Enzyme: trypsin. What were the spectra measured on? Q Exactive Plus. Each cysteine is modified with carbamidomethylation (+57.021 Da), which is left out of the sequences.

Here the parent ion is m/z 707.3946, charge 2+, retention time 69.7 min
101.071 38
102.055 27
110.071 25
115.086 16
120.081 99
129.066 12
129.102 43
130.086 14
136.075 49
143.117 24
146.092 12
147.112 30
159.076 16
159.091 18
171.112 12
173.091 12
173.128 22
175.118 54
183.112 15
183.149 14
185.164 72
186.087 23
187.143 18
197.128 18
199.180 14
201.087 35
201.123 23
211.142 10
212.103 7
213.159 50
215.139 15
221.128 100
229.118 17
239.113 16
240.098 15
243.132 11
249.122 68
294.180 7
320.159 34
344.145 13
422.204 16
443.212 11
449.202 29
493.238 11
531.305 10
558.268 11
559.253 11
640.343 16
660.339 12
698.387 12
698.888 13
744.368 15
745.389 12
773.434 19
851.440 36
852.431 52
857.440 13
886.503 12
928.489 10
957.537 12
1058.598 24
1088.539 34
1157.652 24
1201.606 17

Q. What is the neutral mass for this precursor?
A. It is 1412.775 Da, since (m/z − 1.00728) × 2 gives that value.

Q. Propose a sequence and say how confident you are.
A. QQVTALLEGWIR
Reliability: near certain, 99%
Alternative assignments: none close

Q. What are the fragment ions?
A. [(175.118, "y1 +R"), (531.305, "y4 +GWI"), (660.339, "y5 +E"), (773.434, "y6 +L"), (886.503, "y7 +L"), (957.537, "y8 +A"), (1058.598, "y9 +T"), (1157.652, "y10 +V"), (239.113, "b2-H2O"), (240.098, "b2-NH3"), (101.071, "a1"), (698.387, "precursor-H2O²⁺"), (698.888, "precursor-NH3²⁺"), (102.055, "imm E"), (159.091, "imm W")]

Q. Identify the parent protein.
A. CCR4-Not complex component Not1 C-terminal domain-containing protein (PHATR_10354, B5Y5J2), residues 155 to 166.

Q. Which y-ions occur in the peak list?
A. y1, y4, y5, y6, y7, y8, y9 and y10.